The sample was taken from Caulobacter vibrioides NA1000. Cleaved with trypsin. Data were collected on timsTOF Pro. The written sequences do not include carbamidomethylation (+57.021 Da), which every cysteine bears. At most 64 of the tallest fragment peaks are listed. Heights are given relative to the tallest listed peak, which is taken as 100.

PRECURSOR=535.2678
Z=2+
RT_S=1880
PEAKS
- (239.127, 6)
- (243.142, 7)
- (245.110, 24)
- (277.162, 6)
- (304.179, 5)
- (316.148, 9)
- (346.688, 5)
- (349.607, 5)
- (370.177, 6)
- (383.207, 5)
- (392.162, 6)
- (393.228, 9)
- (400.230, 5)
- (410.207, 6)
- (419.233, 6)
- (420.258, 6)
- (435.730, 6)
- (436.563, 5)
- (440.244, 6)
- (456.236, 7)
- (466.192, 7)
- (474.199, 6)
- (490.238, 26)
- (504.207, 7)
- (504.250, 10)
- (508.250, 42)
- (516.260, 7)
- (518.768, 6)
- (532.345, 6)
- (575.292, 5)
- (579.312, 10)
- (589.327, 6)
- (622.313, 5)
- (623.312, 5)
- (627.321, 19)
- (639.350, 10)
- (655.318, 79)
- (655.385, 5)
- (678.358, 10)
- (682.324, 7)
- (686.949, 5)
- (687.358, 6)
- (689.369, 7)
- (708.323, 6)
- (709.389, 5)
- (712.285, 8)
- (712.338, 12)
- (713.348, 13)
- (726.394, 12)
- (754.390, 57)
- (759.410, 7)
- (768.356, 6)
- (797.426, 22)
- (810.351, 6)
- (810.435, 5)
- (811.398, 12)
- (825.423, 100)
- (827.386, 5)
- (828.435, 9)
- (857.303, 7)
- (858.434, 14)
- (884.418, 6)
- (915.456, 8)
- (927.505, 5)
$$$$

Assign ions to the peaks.
y2 245.11; y3 316.15; b4 393.23; b5 508.25; b6 655.32; b7 754.39; b8 825.42; b3-H2O 304.18; b5-H2O 490.24; a6 627.32; a7 726.39; a8 797.43

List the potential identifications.
HAIADFVAPE
ID confidence: 99%